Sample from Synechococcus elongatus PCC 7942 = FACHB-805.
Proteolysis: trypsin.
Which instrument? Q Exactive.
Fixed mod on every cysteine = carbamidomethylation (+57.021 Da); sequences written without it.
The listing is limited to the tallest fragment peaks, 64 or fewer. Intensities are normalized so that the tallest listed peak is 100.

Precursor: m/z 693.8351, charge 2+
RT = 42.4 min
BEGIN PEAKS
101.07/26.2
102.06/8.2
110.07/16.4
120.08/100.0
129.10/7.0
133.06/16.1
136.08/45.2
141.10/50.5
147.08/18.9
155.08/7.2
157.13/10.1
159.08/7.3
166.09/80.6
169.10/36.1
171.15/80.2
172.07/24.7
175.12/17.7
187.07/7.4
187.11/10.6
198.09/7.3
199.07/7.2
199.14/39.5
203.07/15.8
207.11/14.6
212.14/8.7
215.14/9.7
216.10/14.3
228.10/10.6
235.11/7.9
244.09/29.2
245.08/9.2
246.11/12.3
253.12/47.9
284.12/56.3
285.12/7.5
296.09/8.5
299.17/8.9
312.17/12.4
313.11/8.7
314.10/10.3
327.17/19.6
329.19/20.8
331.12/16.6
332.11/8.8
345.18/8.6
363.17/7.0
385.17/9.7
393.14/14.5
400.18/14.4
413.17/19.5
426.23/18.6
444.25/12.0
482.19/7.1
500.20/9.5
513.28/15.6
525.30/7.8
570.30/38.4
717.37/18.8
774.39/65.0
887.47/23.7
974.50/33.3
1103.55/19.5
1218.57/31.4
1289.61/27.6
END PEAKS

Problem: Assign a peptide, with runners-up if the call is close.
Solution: PADESLGFGPSPGR - 99%

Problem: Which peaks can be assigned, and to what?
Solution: 102.06 [E immonium], 120.08 [F immonium], 141.10 [a2], 155.08 [int GP], 159.08 [int AD-CO], 169.10 [b2], 175.12 [y1], 187.07 [int AD], 245.08 [int DE], 284.12 [b3], 312.17 [y3-NH3], 314.10 [int DES-H2O], 329.19 [y3], 332.11 [int DES], 385.17 [a4], 413.17 [b4], 482.19 [b5-H2O], 500.20 [b5], 513.28 [y5], 570.30 [y6], 717.37 [y7], 774.39 [y8], 887.47 [y9], 974.50 [y10], 1103.55 [y11], 1218.57 [y12], 1289.61 [y13]

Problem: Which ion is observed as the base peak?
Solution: m/z 120.08 is labelled F immonium, which refers to the immonium ion of phenylalanine.

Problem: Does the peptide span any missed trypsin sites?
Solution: Missed sites: 0.

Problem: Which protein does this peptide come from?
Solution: Uncharacterized protein (Synpcc7942_0100, Q31S37), residues 29 to 42 (shared; other genes: 1).

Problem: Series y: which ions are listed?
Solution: y1, y3, y5, y6, y7, y8, y9, y10, y11, y12 and y13.